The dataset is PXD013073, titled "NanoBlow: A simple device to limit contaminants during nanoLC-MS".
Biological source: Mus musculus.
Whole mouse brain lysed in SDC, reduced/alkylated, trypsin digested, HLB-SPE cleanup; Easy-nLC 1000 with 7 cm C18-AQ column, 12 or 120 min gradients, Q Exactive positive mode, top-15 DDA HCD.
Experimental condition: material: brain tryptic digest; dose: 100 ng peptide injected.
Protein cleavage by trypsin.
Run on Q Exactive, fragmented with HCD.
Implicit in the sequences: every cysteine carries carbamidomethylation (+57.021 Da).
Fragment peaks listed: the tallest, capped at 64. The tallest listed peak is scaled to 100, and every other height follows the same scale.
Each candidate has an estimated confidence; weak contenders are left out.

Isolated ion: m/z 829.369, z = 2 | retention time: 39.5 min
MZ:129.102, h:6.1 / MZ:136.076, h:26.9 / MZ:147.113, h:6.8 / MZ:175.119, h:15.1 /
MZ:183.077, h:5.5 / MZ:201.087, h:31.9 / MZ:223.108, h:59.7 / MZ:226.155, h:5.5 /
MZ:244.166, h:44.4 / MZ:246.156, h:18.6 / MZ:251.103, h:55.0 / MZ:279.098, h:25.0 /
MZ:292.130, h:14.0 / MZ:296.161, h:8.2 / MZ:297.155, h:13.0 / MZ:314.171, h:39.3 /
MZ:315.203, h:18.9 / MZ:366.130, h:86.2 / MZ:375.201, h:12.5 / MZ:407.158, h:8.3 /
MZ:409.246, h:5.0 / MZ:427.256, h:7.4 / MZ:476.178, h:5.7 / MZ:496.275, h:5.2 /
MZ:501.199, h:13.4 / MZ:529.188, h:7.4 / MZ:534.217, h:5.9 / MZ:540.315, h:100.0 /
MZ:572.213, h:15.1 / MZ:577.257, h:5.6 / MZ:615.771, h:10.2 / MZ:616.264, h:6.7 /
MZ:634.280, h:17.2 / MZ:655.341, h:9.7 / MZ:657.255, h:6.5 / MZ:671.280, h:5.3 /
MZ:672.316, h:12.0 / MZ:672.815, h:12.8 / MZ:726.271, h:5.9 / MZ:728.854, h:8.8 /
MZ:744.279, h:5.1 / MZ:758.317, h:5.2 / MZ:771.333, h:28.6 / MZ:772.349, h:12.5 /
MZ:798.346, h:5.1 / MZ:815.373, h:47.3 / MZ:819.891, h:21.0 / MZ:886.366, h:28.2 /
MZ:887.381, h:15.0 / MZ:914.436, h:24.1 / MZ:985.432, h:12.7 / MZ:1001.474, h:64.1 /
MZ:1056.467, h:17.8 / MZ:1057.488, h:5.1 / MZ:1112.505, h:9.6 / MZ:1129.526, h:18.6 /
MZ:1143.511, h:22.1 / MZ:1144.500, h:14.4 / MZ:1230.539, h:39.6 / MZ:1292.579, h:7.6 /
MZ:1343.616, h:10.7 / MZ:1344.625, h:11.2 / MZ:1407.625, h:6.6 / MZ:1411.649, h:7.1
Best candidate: SYDYQSVCDPGAAPK
Confidence in the match: 0.99
Mods: only the fixed ones; Molecular formula: C71H104N18O26S; Calculated monoisotopic mass: 1656.7090 Da; Intensity explained: 56%; Stretches of unproven order: S1-Y2, P10-A12
Peak labels: 129.102 is y1-H2O, 136.076 is imm. Y, 147.113 is y1, 223.108 is a2, 226.155 is y2-H2O, 244.166 is y2, 251.103 is b2, 279.098 is internal YD, 292.130 is internal YQ, 297.155 is internal PGAA, 315.203 is y3, 366.130 is b3, 407.158 is internal DYQ, 540.315 is y6, 655.341 is y7, 657.255 is b5, 726.271 is b6-H2O, 744.279 is b6, 798.346 is y8-NH3, 815.373 is y8, 914.436 is y9, 1001.474 is y10, 1112.505 is y11-NH3, 1129.526 is y11, 1407.625 is y13
Apparently also in the isolation window: EALLSSAVDHGSDEAR (2+), giving 175.119 is y1, 201.087 is b2, 246.156 is y2, 314.171 is b3, 375.201 is y3, 427.256 is b4, 577.257 is y5, 634.280 is y6, 886.366 is y8, 985.432 is y9, 1056.467 is y10, 1143.511 is y11, 1230.539 is y12, 1343.616 is y13